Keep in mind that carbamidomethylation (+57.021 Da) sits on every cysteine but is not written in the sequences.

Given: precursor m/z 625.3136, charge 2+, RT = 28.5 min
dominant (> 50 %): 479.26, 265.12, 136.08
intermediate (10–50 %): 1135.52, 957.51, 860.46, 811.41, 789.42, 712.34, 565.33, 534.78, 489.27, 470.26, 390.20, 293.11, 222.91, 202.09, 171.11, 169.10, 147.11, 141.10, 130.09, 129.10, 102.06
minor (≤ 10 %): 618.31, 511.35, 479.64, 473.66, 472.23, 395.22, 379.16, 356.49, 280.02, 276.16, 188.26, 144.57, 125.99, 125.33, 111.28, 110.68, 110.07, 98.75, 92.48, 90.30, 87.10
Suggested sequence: YEPASHTFAVK [secure]
Elemental formula: C58H84N14O17; Calculated mass: 1248.6139 Da; Explained intensity: 68%; Source protein: Protein disulfide-isomerase A4 (PDIA4, E6ZII6); Taxon: Dicentrarchus labrax; Stretches of unproven order: Y1-E2, S5-H6, T7-V10
What each peak is:
147.11 → y1+
565.33 → y5+
789.42 → y7+
395.22 → y7++
860.46 → y8+
957.51 → y9+
479.26 → y9++
293.11 → b2+
129.10 → y1-H2O+
130.09 → y1-NH3+
470.26 → y9-H2O++
534.78 → y10-H2O++
265.12 → a2+
141.10 → internal PA-CO
169.10 → internal PA
171.11 → internal AV
102.06 → Imm-E
110.07 → Imm-H
136.08 → Imm-Y

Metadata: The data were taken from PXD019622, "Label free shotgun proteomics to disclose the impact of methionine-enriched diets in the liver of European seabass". Material from Dicentrarchus labrax was analysed. Sample conditions: material: liver; time: 85 days of feeding. Proteolytic enzyme: trypsin. Data were collected on Q Exactive.